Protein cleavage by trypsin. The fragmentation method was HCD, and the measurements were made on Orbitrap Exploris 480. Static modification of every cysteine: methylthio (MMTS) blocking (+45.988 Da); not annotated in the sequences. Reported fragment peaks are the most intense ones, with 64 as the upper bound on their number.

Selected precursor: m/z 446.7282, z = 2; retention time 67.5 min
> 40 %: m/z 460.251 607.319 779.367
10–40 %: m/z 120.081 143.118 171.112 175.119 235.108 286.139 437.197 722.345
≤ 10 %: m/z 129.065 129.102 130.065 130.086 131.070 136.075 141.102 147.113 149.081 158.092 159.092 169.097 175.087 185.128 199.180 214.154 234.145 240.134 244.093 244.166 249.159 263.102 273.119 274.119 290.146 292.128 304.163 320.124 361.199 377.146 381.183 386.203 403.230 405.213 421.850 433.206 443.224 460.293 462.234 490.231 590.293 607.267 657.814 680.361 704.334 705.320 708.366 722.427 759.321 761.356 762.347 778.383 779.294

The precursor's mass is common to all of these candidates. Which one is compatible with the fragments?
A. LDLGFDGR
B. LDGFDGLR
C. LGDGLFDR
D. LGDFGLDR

Best fit: D

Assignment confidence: very high
Peaks accounted for: 120.081 is Imm-F | 143.118 is a2 | 158.092 is y1-NH3 | 171.112 is b2 | 175.119 is y1 | 235.108 is internal-DF-CO | 263.102 is internal-DF | 273.119 is y2-NH3 | 286.139 is b3 | 290.146 is y2 | 304.163 is y5++ | 320.124 is internal-GDF | 377.146 is internal-GDFG | 381.183 is y7-H2O++ | 386.203 is y3-NH3 | 403.230 is y3 | 405.213 is a4 | 433.206 is b4 | 443.224 is y4-NH3 | 460.251 is y4 | 462.234 is a5 | 490.231 is b5 | 590.293 is y5-NH3 | 607.319 is y5 | 704.334 is y6-H2O | 705.320 is y6-NH3 | 722.345 is y6 | 761.356 is y7-H2O | 762.347 is y7-NH3 | 779.367 is y7